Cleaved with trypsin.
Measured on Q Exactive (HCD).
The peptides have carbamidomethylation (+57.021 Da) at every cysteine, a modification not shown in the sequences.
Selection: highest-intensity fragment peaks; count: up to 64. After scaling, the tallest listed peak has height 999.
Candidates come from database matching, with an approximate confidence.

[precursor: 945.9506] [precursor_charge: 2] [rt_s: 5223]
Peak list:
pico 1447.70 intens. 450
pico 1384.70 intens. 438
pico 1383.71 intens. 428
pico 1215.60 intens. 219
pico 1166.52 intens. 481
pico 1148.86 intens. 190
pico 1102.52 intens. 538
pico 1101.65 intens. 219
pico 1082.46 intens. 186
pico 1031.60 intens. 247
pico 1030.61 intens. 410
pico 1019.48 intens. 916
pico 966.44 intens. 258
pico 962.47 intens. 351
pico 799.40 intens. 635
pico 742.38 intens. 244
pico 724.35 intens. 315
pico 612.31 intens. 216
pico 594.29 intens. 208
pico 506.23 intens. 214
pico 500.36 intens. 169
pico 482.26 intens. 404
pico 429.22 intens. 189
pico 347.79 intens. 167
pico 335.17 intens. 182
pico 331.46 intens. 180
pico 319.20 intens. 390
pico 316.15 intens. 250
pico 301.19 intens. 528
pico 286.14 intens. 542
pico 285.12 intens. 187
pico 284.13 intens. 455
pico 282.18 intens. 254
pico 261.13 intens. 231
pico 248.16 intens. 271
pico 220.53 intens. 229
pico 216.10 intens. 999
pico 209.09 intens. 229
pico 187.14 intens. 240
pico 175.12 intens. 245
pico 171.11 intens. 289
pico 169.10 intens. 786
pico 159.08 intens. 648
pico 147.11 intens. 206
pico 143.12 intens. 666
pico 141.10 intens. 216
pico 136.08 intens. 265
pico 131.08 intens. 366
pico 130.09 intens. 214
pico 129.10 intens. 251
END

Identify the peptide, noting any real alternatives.
SAGLDPAIM[Oxidation]GYGPYYATK (high, 99%)

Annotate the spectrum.
y1-H2O: 129.10
y1-NH3: 130.09
a2: 131.08
immonium Y: 136.08
internal-PA-CO: 141.10
internal-GL-CO: 143.12
y1: 147.11
b2: 159.08
internal-PA: 169.10
internal-GL: 171.11
b3: 216.10
y2: 248.16
internal-IM[Oxidation]: 261.13
internal-PAI: 282.18
internal-DPA: 284.13
internal-GLD: 286.14
y3-H2O: 301.19
y3: 319.20
internal-PAIM[Oxidation]: 429.22
y4: 482.26
b7-H2O: 594.29
b7: 612.31
y13²⁺: 724.35
y6: 742.38
y7: 799.40
y8: 962.47
y9: 1019.48
y10-CH4SO: 1102.52
y10: 1166.52
y13: 1447.70

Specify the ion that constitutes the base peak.
m/z 216.10 is assigned as b3, that is, the first 3 residues (SAG), charge 1+.

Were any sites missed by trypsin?
It has none.